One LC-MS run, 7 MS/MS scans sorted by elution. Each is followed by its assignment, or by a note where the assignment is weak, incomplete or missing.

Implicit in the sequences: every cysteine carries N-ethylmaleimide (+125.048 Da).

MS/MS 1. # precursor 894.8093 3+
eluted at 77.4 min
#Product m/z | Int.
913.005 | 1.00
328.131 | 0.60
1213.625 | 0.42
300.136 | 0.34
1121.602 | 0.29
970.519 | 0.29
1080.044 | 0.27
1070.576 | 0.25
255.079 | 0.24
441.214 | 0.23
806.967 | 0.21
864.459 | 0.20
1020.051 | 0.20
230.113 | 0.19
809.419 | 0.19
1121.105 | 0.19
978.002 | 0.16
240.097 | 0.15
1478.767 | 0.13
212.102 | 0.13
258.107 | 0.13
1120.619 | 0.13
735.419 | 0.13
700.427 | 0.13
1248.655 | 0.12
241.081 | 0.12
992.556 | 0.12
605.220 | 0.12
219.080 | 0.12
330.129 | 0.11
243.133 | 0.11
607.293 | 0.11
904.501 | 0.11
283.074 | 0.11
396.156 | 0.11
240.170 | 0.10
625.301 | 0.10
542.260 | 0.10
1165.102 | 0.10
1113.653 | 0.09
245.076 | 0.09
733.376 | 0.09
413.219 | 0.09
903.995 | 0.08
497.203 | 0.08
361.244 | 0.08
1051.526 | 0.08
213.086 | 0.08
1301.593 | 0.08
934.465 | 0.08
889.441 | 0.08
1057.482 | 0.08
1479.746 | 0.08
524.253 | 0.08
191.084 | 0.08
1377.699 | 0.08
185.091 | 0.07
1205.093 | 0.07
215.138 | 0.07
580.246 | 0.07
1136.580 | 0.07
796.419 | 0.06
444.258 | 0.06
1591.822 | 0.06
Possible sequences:
1) CVLTTVDPDTGIIDRKEPLETLK with an M+1 precursor, probability 0.90
Mods: only the fixed ones | Molecular formula: C117H197N29O40S | Share of listed intensity explained: 49% | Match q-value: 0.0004
Identified fragments:
internal-DP-CO	185.091
internal-DP	213.086
internal-LT	215.138
internal-LE	243.133
a(2)	300.136
b(2)	328.131
y(3)	361.244
a(3)	413.219
b(3)	441.214
b(4)-H2O	524.253
b(4)	542.260
b(5)-H2O	625.301
y(6)	700.427
y(14)++	806.967
y(16)-H2O++	903.995
y(16)-NH3++	904.501
y(16)++	913.005
y(17)++	970.519
y(18)++	1020.051
y(19)++	1070.576
y(9)	1113.653
y(20)++	1121.105
y(20)++ isotope	1121.602

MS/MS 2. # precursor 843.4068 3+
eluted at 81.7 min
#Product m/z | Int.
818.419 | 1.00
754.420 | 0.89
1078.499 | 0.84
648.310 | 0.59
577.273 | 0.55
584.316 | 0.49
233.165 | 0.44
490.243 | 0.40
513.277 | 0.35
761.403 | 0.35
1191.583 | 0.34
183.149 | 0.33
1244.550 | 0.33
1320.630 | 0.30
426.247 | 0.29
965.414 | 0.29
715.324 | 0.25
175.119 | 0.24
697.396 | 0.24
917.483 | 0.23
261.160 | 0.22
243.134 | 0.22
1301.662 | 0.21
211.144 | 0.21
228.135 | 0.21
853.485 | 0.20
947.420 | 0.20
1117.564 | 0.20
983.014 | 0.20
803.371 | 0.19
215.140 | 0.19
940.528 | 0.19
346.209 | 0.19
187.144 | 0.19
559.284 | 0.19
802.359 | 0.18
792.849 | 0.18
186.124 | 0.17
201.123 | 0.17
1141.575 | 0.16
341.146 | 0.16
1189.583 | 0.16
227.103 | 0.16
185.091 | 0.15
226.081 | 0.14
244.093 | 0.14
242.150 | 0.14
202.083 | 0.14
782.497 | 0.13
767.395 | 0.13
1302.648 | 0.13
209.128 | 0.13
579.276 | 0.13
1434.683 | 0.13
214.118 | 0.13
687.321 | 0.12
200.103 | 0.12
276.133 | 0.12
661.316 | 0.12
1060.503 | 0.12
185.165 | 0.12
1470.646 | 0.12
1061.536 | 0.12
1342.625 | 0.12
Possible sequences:
1) AMFDHLSYLLEN(deam)SSVGLASPAM(ox)R with an M+2 precursor, probability 0.65
2) AMFDHLSYLLENSSVGLASPAM(ox)R with an M+3 precursor, probability 0.25
A deamidated peptide is hard to tell from a heavier isotope of the unmodified one.
Identified fragments, taking the likeliest candidate:
y(1)	175.119
internal-GLA	242.150
y(4)-CH4SO	426.247
y(4)	490.243
y(5)-CH4SO	513.277
y(5)	577.273
y(6)-CH4SO	584.316
y(6)	648.310
y(7)-CH4SO	697.396
b(6)	715.324
y(8)-CH4SO	754.420
y(7)	761.403
b(7)	802.359
y(8)	818.419
y(9)-CH4SO	853.485
y(9)	917.483
b(8)-H2O	947.420
b(8)	965.414
b(9)-H2O	1060.503
b(9)	1078.499
b(10)	1191.583
b(11)	1320.630

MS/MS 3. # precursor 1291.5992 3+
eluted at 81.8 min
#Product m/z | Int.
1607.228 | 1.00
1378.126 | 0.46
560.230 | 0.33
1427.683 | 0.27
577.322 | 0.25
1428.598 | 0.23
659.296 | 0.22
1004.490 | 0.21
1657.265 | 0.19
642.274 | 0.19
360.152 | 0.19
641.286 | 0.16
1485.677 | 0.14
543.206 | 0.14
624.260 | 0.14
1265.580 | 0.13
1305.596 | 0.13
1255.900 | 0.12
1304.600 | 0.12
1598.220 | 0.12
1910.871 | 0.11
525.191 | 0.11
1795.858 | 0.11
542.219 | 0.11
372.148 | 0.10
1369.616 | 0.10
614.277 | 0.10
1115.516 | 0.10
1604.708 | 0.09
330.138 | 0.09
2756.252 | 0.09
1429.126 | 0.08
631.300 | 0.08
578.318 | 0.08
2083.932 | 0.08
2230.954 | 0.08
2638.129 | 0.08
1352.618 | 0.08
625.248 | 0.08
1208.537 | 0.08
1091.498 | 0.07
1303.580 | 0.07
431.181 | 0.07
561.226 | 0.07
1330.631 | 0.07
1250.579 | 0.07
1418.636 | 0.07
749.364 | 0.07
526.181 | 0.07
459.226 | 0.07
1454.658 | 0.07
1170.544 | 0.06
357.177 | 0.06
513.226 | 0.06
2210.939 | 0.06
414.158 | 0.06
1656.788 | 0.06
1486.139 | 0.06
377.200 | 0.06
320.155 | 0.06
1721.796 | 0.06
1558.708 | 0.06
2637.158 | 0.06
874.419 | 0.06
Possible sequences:
1) TSNQEVPFDVPELWFGDDRSSLSSSSPSAGDTVTEK with an M+1 precursor, probability 0.90
Mods: none | Molecular formula: C166H251N43O64 | Share of listed intensity explained: 62% | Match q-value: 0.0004
Identified fragments:
internal-SNQ	330.138
internal-QEV	357.177
internal-PFD	360.152
internal-NQE	372.148
y(3)	377.200
b(4)-NH3	414.158
b(4)	431.181
b(5)-H2O	542.219
b(5)-NH3	543.206
b(5)	560.230
y(5)	577.322
a(6)	631.300
b(6)-H2O	641.286
b(6)-NH3	642.274
b(6)	659.296
y(7)	749.364
y(10)	1004.490
y(22)++	1115.516
y(23)++	1208.537
y(13)	1265.580
y(14)	1352.618
y(26)-NH3++	1369.616
y(26)++	1378.126
y(27)++	1427.683
y(29)++	1558.708
y(30)-H2O++	1598.220
y(30)++	1607.228
y(31)++	1656.788
y(18)	1795.858
y(19)	1910.871

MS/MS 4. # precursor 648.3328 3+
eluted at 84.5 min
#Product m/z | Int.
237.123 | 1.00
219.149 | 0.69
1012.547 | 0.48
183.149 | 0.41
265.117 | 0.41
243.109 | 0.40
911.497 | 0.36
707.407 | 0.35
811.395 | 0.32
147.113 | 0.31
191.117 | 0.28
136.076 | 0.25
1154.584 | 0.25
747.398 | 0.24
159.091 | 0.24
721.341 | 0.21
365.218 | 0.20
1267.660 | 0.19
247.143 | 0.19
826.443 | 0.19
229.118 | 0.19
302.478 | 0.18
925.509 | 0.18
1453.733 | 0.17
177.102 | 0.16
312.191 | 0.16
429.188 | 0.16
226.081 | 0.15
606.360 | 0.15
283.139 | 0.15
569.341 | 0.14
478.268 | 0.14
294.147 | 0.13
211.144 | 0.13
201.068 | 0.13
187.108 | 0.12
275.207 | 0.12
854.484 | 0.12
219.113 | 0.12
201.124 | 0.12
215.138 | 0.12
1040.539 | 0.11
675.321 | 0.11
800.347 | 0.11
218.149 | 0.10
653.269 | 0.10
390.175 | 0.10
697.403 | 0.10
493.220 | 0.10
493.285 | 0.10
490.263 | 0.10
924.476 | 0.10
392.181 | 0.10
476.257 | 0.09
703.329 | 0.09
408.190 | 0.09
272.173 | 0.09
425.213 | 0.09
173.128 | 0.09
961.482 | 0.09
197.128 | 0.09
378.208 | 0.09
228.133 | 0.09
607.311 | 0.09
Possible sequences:
1) VFNQWLNDVEQFFKK with an M+1 precursor, probability 0.98
Mods: none | Molecular formula: C93H132N22O24 | Share of listed intensity explained: 27% | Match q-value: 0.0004
Identified fragments:
y(1)	147.113
immonium W	159.091
a(2)	219.149
b(2)	247.143
y(2)	275.207
internal-FNQ	390.175
internal-NQW	429.188
y(4)	569.341
b(5)	675.321
y(5)	697.403
y(6)	826.443
y(7)	925.509
y(8)	1040.539
y(9)	1154.584
y(10)	1267.660
y(11)	1453.733

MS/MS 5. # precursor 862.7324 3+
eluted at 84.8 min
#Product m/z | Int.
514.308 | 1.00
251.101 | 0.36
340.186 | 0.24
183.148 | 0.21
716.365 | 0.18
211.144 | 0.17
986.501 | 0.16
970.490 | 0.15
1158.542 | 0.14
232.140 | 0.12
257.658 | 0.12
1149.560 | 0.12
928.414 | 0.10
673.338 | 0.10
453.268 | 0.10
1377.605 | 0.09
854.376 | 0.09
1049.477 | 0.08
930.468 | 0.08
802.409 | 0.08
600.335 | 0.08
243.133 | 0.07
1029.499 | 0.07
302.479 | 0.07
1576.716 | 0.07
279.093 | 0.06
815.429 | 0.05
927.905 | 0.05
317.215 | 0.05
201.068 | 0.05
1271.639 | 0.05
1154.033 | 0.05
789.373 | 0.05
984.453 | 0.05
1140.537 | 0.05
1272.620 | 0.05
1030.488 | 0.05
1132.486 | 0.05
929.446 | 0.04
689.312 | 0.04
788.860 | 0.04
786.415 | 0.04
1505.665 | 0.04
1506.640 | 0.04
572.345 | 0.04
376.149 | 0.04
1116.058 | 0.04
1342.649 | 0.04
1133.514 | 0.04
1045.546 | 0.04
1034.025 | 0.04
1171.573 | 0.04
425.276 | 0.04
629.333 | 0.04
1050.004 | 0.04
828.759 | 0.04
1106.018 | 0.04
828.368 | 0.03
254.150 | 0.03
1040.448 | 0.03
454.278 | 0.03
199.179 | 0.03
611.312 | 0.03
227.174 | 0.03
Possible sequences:
1) DYPLELFMAQCYGNVSDPGKGR with an M+1 precursor, probability 0.99
Mods: only the fixed ones | Molecular formula: C114H169N29O36S2 | Share of listed intensity explained: 67% | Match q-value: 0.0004
Identified fragments:
internal-PL-CO	183.148
internal-PL	211.144
y(2)	232.140
internal-LE	243.133
a(2)	251.101
y(5)++	257.658
b(2)	279.093
internal-PLE	340.186
b(3)	376.149
internal-PLEL	453.268
y(5)	514.308
internal-PLELF	600.335
y(6)	629.333
y(12)++	689.312
y(7)	716.365
y(14)++	788.860
y(8)	815.429
y(15)++	854.376
y(16)++	927.905
y(16)++ isotope	928.414
y(17)++	984.453
y(10)	986.501
y(18)-NH3++	1040.448
y(11)	1149.560
y(20)++	1154.033
y(12)	1377.605
y(13)	1505.665
y(14)	1576.716

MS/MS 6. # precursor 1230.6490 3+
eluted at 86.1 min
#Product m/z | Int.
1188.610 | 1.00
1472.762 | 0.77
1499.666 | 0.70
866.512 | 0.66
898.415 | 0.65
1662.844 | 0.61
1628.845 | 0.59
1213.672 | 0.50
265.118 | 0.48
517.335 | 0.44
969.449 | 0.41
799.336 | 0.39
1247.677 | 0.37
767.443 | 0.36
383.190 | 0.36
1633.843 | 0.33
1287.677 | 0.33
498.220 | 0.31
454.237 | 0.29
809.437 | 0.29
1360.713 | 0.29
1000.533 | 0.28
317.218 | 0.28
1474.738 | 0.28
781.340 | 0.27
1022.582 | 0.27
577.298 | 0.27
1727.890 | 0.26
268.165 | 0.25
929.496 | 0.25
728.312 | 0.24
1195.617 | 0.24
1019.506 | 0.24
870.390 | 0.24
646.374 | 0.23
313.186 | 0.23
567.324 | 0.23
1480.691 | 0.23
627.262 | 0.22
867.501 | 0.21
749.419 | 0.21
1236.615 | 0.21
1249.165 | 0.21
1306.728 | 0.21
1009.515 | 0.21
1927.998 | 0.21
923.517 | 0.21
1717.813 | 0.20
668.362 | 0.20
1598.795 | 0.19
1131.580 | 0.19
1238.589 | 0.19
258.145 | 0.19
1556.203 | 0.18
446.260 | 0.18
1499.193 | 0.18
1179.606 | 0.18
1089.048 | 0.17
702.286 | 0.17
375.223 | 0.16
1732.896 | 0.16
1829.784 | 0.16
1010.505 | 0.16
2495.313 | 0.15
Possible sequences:
1) LIAPVADDETAVPNNKITVVGVGQVGMACAISILGK with an M+1 precursor, probability 0.50
2) LIAPVADDETAVPNN(deam)KITVVGVGQVGMACAISILGK, probability 0.20
3) LIAPVADDETAVPN(deam)NKITVVGVGQVGMACAISILGK, probability 0.15
A deamidated peptide is hard to tell from a heavier isotope of the unmodified one.
Identified fragments, taking the likeliest candidate:
internal-APV	268.165
internal-VGVG	313.186
y(3)	317.218
internal-PVAD	383.190
internal-PNNK	454.237
internal-PVADD	498.220
y(5)	517.335
internal-PNNKI	567.324
internal-PVADDE	627.262
y(8)	929.496
y(9)	1000.533
y(10)	1131.580
y(11)	1188.610
b(12)	1195.617
y(24)++	1247.677
y(12)	1287.677
y(14)	1472.762
y(16)	1628.845
y(17)	1727.890
y(19)	1927.998

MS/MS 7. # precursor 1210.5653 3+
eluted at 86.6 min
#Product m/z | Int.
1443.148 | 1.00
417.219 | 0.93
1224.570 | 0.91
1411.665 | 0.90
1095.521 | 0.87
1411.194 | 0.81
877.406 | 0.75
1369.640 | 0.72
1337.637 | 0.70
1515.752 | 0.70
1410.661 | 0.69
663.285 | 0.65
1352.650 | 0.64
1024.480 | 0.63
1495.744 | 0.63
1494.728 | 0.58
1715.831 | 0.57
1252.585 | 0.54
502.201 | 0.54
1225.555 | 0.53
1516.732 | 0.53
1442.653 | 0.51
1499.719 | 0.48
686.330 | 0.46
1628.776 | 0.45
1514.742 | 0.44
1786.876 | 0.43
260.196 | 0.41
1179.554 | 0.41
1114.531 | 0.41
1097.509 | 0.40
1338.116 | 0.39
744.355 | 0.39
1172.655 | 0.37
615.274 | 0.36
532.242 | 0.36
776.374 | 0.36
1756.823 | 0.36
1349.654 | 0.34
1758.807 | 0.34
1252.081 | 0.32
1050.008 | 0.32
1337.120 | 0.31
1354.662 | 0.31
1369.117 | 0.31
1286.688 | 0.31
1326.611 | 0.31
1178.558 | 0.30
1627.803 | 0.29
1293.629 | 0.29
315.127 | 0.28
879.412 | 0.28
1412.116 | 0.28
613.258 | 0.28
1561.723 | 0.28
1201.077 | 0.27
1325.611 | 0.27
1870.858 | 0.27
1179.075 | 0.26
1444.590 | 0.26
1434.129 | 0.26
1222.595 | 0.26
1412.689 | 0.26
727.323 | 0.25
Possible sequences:
1) LEGGSSNVFSM(ox)FEQTQIQEFKEAFTIMDQNR with an M+2 precursor, probability 0.98
Mods: oxidation on M11 | Molecular formula: C157H239N41O54S2 | Share of listed intensity explained: 44% | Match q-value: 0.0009
Identified fragments:
y(3)	417.219
y(4)	532.242
y(5)	663.285
b(8)-NH3	727.323
b(8)	744.355
y(6)	776.374
y(7)	877.406
y(8)	1024.480
y(17)++	1050.008
y(9)	1095.521
y(19)++	1178.558
y(10)	1224.570
y(20)++	1252.081
y(20)++ isotope	1252.585
y(21)++	1325.611
y(22)-CH4SO++	1337.120
y(11)	1352.650
y(22)++	1369.117
y(23)-CH4SO++	1410.661
y(23)-NH3++	1434.129
y(23)++	1442.653
y(23)++ isotope	1443.148
y(12)	1499.719
y(13)	1628.776
y(14)	1756.823

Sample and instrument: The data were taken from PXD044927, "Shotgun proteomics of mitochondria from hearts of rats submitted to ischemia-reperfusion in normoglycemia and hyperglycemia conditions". This sample is of Rattus norvegicus origin. Study of how hyperglycemia affects heart sensitivity to ischemia-reperfusion. Isolated rat hearts were perfused ex vivo with normoglycemic or hyperglycemic Krebs-Henseleit buffer and submitted to ischemia-reperfusion, and cardiac mitochondria were analysed by label-free shotgun proteomics. enzyme=trypsin. These spectra were measured on Q Exactive HF.